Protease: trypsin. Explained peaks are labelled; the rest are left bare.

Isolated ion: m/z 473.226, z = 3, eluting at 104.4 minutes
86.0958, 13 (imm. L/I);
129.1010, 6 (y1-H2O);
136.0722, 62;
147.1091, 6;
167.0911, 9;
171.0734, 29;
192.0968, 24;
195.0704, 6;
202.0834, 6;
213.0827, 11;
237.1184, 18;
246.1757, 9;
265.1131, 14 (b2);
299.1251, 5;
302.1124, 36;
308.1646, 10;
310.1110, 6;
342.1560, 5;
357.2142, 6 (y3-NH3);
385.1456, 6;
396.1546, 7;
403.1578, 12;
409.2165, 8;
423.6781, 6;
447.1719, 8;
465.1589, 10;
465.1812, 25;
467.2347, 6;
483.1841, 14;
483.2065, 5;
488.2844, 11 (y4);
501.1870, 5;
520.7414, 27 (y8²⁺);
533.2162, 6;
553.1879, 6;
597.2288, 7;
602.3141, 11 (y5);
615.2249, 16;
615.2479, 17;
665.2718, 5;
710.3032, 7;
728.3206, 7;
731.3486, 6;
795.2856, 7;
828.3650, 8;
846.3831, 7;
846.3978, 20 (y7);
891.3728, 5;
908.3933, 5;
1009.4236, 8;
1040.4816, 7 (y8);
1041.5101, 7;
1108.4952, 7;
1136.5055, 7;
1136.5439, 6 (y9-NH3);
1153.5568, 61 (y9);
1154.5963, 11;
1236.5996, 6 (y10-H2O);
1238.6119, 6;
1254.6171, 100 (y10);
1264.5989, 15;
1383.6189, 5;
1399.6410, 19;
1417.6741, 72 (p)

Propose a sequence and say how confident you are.
#1 YTIH[+57.0215]DENNQVK - 90%

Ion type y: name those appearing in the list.
y4, y5, y7, y8, y9 and y10.

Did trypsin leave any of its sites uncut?
Zero missed sites.

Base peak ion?
At m/z 1254.6171 the ion is y10, which denotes the last 10 residues (TIHDENNQVK), charge 1+.

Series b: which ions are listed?
b2.